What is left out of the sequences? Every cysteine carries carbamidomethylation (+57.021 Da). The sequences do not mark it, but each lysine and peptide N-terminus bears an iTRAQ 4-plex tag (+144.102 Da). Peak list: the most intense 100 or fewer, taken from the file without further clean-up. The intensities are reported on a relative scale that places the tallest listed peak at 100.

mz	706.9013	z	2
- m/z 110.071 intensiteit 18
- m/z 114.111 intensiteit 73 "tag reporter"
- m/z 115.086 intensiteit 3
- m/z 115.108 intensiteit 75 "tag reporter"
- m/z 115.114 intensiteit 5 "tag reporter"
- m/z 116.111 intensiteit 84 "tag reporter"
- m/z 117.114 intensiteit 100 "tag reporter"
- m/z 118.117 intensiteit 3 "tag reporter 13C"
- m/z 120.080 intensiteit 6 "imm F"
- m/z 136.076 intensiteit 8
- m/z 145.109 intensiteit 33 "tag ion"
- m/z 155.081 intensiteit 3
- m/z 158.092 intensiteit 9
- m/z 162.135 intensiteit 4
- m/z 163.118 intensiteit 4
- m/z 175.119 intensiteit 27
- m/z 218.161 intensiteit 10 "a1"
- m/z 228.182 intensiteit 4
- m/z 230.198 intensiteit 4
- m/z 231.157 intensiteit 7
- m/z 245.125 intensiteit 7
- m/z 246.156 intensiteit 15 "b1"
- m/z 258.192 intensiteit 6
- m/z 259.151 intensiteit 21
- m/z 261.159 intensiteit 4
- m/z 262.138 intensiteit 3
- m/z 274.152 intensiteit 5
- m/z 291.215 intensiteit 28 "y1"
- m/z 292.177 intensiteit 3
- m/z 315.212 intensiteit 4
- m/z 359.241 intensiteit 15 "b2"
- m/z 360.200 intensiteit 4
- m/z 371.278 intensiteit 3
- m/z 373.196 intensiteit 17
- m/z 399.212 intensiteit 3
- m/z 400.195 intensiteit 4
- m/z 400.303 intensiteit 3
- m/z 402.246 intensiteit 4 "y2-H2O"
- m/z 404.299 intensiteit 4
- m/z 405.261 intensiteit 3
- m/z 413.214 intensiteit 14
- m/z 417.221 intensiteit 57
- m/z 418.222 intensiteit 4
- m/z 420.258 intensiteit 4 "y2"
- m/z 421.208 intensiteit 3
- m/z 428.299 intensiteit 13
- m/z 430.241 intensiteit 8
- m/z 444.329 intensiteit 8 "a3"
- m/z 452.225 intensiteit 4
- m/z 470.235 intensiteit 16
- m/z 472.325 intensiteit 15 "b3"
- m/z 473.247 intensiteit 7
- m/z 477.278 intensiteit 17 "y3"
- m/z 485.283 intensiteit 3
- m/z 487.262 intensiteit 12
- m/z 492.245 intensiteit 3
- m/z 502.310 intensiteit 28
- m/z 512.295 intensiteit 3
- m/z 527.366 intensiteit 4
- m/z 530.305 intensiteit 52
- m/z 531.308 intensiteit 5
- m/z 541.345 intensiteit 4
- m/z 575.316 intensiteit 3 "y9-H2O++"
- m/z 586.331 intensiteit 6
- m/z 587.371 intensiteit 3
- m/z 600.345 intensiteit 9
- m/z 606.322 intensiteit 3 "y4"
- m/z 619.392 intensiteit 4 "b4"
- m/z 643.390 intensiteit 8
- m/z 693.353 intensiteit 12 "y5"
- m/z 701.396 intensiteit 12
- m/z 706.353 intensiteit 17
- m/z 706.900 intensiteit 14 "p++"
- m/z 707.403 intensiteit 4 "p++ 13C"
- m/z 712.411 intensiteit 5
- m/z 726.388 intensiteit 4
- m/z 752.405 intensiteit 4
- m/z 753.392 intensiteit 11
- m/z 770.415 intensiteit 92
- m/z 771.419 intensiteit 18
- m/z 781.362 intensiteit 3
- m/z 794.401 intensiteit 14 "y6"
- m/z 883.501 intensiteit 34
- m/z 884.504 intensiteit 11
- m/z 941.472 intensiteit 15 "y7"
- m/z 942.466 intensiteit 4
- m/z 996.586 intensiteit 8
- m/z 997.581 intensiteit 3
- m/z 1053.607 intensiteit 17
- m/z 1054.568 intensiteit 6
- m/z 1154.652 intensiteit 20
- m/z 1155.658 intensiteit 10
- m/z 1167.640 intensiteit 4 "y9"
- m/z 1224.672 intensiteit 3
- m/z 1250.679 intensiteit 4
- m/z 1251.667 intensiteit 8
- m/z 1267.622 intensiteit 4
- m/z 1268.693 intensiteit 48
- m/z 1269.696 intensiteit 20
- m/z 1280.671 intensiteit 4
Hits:
* TLLFTSEGEK (confidence 0.90)
Mods: only the fixed ones
Theoretical neutral mass: 1411.7802 Da
Precursor mass error: +5.5 ppm
Explained intensity: 41%
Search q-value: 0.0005
Protein match: Carbonic anhydrase 5B, mitochondrial (Ca5b, Q9QZA0)
Residues: 264-273
Species: Mus musculus
Neutral mass: 1411.788 Da
Residues whose order the peaks leave open: none

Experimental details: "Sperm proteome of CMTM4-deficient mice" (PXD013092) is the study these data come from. Derived from Mus musculus. Recorded for this sample: material: sperm; itraq mix: Cmtm4 knockout and wild type. Proteolysis: trypsin. The mass spectrometer was Q Exactive.